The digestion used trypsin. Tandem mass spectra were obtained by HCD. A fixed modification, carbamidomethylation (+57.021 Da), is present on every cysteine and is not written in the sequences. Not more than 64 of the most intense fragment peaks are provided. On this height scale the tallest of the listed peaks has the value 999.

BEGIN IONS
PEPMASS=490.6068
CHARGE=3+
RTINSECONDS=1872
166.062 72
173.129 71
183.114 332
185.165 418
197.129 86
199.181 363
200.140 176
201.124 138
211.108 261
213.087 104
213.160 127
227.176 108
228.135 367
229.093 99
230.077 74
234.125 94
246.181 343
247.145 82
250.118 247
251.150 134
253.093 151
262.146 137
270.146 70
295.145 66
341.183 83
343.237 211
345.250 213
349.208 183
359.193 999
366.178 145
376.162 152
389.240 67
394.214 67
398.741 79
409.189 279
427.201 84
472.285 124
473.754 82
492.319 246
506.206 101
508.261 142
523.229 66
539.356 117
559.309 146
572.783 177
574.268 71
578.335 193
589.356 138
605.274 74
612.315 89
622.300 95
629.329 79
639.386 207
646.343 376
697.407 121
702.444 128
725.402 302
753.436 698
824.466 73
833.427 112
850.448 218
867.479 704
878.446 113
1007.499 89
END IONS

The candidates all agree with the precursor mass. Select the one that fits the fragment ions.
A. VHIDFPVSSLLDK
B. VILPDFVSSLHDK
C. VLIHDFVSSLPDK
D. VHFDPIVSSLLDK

It is C, VLIHDFVSSLPDK. Compare the matched b and y ions: 1 for A, 3 for B, 10 for C and 1 for D.

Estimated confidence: firm, 99%
Peak identities:
mz,ion
185.165,a2+
213.160,b2+
341.183,y3-H2O+
359.193,y3+
366.178,internal IHD
559.309,y5+
572.783,y10++
578.335,b5+
629.329,y11++
646.343,y6+
697.407,a6+
725.402,b6+
824.466,b7+
1007.499,y9+